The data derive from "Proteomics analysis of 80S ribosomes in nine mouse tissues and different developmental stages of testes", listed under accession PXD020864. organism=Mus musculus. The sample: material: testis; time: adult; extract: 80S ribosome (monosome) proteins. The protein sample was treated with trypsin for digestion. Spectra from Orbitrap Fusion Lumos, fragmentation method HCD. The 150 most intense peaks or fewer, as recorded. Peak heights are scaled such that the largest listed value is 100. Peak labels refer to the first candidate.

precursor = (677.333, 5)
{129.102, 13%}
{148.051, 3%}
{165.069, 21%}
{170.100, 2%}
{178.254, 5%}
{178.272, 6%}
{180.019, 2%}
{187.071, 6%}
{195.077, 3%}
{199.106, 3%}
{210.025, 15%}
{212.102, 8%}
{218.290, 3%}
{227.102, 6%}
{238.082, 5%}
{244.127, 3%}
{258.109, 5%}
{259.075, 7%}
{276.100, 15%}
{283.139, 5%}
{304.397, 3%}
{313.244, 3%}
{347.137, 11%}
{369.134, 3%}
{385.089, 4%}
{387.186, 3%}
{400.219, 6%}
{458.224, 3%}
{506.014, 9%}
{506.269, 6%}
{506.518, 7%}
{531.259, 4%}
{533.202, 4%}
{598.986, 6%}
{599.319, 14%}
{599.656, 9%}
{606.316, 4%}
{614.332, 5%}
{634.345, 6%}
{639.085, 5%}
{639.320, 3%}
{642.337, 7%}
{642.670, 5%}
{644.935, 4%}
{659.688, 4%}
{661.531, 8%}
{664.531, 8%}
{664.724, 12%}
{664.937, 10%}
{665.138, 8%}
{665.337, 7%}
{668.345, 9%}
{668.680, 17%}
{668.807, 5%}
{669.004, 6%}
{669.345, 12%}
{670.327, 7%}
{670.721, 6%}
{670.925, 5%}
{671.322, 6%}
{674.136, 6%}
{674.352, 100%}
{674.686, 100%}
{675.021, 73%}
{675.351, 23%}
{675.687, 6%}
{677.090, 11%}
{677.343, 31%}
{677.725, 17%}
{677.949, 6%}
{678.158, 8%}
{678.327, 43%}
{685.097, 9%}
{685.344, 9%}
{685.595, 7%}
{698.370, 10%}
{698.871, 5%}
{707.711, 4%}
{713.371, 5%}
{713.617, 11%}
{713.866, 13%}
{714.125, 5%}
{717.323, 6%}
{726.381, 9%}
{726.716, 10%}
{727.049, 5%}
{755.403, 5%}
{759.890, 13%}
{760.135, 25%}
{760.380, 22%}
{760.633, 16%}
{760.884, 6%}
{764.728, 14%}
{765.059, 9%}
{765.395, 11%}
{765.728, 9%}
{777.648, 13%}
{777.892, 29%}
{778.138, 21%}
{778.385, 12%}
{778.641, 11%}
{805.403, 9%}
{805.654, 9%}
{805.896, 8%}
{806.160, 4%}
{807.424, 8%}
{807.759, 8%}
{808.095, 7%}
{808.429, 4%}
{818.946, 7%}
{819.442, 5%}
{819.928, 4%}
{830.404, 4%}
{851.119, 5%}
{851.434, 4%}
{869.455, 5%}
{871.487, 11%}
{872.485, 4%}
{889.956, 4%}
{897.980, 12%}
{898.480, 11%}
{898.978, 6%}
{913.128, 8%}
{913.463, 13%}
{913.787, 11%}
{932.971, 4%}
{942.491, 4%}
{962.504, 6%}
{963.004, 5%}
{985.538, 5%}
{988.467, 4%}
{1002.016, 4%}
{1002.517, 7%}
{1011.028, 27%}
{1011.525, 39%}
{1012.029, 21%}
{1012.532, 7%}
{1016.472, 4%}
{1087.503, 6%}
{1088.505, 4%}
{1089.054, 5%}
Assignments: y17+++ at 674.35 | y17+++ isotope at 674.69 | y17+++ 2nd isotope at 675.02 | y17++ isotope at 1011.53 | y17++ at 1011.03 | y17+++ 3rd isotope at 675.35 | y17++ 2nd isotope at 1012.03 | b2 at 276.10 | y20+++ at 764.73 | y24+++ isotope at 913.46 | y15++ at 897.98 | y15++ isotope at 898.48 | b3 at 347.14 | y20+++ 2nd isotope at 765.40 | y19+++ isotope at 726.72 | y11++ at 698.37 | y19+++ at 726.38 | y20+++ 3rd isotope at 765.73 | y20+++ isotope at 765.06 | y21+++ isotope at 807.76 | y21+++ at 807.42 | y24+++ at 913.13 | prec-CH4SO^5 at 664.53 | b2-CH4SO at 212.10 | y21+++ 2nd isotope at 808.10 | y17++ 3rd isotope at 1012.53 | y17-NH3++ at 1002.52 | y13++ at 818.95 | b2-NH3 at 259.08 | y15++ 2nd isotope at 898.98 | internal KDGV at 400.22 | y16++ at 962.50 | y15+++ at 598.99 | y10++ at 634.35 | y11++ isotope at 698.87 | b3-CH4SO at 283.14 | y19++ at 1089.05 | y14++ at 869.46 | y22+++ at 851.12 | y16++ isotope at 963.00 | internal AGE at 258.11 | y19+++ 2nd isotope at 727.05 | y13++ isotope at 819.44 | y17-H2O++ at 1002.02 | y21+++ 3rd isotope at 808.43 | b5 at 533.20
Peptide call: M[+15.9949]QAGEIGEMKDGVPEGTQLQAHRNPTYRPR (confidence 99%)
Elemental formula: C141H228N46O47S2; Theoretical neutral mass: 3381.6306 Da; Protein's organism: Mus musculus